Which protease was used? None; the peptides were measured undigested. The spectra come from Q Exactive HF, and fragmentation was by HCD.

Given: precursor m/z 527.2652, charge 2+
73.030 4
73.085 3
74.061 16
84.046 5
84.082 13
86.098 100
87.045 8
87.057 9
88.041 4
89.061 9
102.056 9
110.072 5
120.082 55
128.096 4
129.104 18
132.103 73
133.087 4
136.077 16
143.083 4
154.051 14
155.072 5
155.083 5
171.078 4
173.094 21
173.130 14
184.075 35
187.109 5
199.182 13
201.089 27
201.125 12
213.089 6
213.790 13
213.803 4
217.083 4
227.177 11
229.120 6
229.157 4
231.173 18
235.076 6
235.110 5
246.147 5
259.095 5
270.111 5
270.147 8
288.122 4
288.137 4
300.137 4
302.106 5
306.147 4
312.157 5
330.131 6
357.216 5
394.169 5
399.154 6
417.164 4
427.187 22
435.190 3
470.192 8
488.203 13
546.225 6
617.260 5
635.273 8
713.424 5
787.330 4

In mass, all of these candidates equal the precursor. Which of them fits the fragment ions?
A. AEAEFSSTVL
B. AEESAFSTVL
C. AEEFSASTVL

The answer is AEESAFSTVL, option B. Matched ions (b and y): 4 for A, 7 for B and 5 for C.

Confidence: firm, 99%
Fragment assignments:
- 86.098: imm L/I
- 132.103: y1
- 120.082: imm F
- 201.089: b2
- 173.094: a2
- 231.173: y2
- 74.061: imm T
- 173.130: int. TV-28
- 488.203: b5
- 201.125: int. TV
- 102.056: imm E
- 635.273: b6
- 470.192: b5-18
- 399.154: b4-18
- 330.131: b3
- 259.095: int. EE
- 84.046: imm E-18
- 235.110: int. FS
- 617.260: b6-18
- 270.111: int. ESA-18
- 288.137: int. SAF-18
- 306.147: int. SAF
- 288.122: int. ESA
- 417.164: b4
- 217.083: int. ES
- 435.190: int. ESAF